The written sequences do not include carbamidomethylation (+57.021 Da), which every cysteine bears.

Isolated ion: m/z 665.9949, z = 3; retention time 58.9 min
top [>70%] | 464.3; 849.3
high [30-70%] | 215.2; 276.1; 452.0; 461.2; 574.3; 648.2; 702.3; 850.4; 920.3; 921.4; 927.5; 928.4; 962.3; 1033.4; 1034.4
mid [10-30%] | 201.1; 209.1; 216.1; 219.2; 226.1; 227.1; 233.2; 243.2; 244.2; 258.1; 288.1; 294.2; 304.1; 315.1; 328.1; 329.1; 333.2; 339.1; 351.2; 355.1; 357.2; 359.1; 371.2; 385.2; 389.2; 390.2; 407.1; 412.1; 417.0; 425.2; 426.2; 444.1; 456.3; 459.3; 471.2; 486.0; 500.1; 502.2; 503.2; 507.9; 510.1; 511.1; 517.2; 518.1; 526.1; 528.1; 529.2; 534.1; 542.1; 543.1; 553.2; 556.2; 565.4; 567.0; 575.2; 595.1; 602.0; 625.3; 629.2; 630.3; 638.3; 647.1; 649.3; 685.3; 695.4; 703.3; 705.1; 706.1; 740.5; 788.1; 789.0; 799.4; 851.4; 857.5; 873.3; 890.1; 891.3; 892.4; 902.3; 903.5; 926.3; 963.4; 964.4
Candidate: AHFDAYTNLIFQ[Deamidated]IQGEK (prob. 50%); AHFDAYTNLIFQIQGEK isolated at M+1 (prob. 15%); AHFDAYTN[Deamidated]LIFQIQGEK (prob. 10%)
Precursor neutral mass: 1994.963 Da
Fragment matches (first sequence): [(850.4, "y7+"), (920.3, "b8+"), (276.1, "y2+"), (461.2, "y4+"), (574.3, "y5+"), (1033.4, "b9+"), (1034.4, "b9+ iso1"), (921.4, "b8+ iso1"), (333.2, "y3+"), (542.1, "b5+"), (328.1, "a3+"), (209.1, "b2+"), (685.3, "y6-H2O+"), (444.1, "y4-NH3+"), (703.3, "y6+"), (851.4, "y7+ iso1"), (471.2, "b4+"), (556.2, "y5-H2O+"), (315.1, "y3-H2O+"), (517.2, "b9++")]

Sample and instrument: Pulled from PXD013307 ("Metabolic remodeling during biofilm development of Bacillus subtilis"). The origin of the sample is Bacillus subtilis subsp. subtilis NCIB 3610 = ATCC 6051 = DSM 10. Sample conditions: strain: NCIB 3610; material: pellicle biofilm cells; time: 28 h. enzyme=trypsin. How were the ions fragmented? By HCD. Fragment masses are of low resolution, good to about 0.5 m/z.